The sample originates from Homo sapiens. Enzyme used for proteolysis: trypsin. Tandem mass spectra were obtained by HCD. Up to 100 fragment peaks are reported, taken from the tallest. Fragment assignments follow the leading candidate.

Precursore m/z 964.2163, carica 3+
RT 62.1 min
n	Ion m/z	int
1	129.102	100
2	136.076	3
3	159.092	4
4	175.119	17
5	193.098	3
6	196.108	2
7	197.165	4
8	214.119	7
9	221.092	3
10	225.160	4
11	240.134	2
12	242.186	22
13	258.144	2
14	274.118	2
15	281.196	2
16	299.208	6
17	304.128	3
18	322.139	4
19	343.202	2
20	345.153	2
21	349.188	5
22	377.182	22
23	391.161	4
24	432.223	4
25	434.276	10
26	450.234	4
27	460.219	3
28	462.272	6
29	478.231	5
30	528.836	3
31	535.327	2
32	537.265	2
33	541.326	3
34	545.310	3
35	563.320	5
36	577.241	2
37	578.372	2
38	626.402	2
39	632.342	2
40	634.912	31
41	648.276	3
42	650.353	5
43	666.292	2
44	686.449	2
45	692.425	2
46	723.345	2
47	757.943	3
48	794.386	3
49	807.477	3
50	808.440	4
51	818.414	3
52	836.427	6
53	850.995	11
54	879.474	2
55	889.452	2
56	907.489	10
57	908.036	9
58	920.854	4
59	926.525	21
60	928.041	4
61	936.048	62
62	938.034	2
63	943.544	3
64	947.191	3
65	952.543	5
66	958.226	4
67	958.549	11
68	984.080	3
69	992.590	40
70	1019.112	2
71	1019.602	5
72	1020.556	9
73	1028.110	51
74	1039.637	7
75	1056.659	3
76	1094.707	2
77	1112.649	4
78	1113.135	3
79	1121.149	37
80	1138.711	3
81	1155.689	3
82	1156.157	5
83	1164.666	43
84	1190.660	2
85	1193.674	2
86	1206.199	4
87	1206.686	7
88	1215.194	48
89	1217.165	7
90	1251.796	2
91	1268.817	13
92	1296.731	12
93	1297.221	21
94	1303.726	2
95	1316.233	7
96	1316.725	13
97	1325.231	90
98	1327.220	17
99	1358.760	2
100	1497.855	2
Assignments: 136.08 (immonium Y), 159.09 (immonium W), 175.12 (y1), 193.10 (GY-CO internal), 221.09 (GY internal), 225.16 (b2-NH3), 240.13 (GLS-H2O internal), 242.19 (b2), 258.14 (GLS internal), 274.12 (SW internal), 281.20 (b3-H2O), 299.21 (b3), 304.13 (GYT-H2O internal), 322.14 (GYT internal), 345.15 (SWA internal), 349.19 (KGY internal), 434.28 (a4), 450.23 (KGYT internal), 462.27 (b4), 528.84 (y9^2), 535.33 (a5), 541.33 (y4-NH3), 545.31 (b5-H2O), 563.32 (b5), 578.37 (y10^2), 626.40 (y11-NH3^2), 632.34 (b6-H2O), 634.91 (y11^2), 650.35 (b6), 686.45 (y5), 692.43 (y12^2), 757.94 (y13^2), 807.48 (y14^2), 808.44 (a7), 818.41 (b7-H2O), 836.43 (b7), 851.00 (y15^2), 889.45 (b8-H2O), 926.53 (y25^3), 936.05 (y17^2), 958.55 (precursor-NH3^3), 984.08 (y18-NH3^2), 992.59 (y18^2), 1019.11 (y19-H2O^2), 1019.60 (y19-NH3^2), 1020.56 (b9), 1028.11 (y19^2), 1039.64 (y9-NH3), 1056.66 (y9), 1121.15 (y20^2), 1138.71 (y10-NH3), 1156.16 (y21-NH3^2), 1164.67 (y21^2), 1190.66 (b11), 1206.69 (y22-NH3^2), 1215.19 (y22^2), 1251.80 (y11-NH3), 1268.82 (y11), 1296.73 (y23^2), 1316.23 (y24-H2O^2), 1316.73 (y24-NH3^2), 1325.23 (y24^2), 1358.76 (b25^2), 1497.86 (y13-NH3)
Candidate: LKGYTSWAIGLSVMDLVGSILKNLRR [99%]
Modifications: none
Molecular formula: C131H220N36O35S
Share of listed intensity explained: 72%
Bond coverage: 18 of 25
Measured neutral mass: 2889.627 Da